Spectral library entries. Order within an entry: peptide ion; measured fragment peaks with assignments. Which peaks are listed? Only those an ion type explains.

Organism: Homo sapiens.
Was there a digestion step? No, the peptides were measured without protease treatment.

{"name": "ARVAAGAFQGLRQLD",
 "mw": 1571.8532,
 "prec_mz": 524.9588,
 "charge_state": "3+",
 "ms2": [[112.087, 3, "immonium R-NH3"], [120.081, 100, "immonium F"], [134.045, 9, "y1"], [143.118, 3, "int. VA-CO"], [171.113, 4, "int. VA"], [211.119, 6, "b2-NH3"], [228.147, 3, "b2"], [276.135, 5, "int. FQ"], [310.187, 4, "b3-NH3"], [327.214, 7, "b3"], [381.223, 2, "b4-NH3"], [398.250, 3, "b4"], [406.224, 4, "y7-H2O^2+"], [455.272, 6, "int. QGLR"], [531.289, 5, "y4"], [569.352, 36, "a7"], [597.347, 51, "b7"], [599.845, 12, "b12^2+"], [644.371, 4, "y5"], [663.874, 5, "b13^2+"], [684.374, 2, "y6-NH3"], [701.394, 34, "y6"], [716.419, 14, "a8"], [744.414, 9, "b8"], [812.426, 12, "y7-NH3"], [829.453, 8, "y7"]]}
Posterior probability: 0.98